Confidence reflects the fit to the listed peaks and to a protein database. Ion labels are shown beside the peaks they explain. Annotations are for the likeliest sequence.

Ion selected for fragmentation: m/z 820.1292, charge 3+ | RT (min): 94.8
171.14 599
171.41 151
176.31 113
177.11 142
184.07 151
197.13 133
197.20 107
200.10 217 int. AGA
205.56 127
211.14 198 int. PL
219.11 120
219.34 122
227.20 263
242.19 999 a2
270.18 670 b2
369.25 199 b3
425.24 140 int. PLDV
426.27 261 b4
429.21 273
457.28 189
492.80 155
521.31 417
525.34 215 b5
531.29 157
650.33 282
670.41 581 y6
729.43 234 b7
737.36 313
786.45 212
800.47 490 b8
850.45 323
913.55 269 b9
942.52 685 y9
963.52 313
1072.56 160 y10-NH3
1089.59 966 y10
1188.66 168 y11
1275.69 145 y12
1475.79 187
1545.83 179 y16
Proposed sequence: [Carbamidomethyl]-LVVGVFGAIAGAASVFGNTPLDVVK (moderate, 65%); alternatively something else (very low, 35%)

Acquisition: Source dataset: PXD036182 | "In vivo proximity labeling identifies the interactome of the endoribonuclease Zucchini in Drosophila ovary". Species sampled: Drosophila melanogaster. Recorded for this sample: material: ovary; extract: streptavidin-enriched biotinylated peptides. Digestion protease: trypsin. Setup: Orbitrap Eclipse, HCD.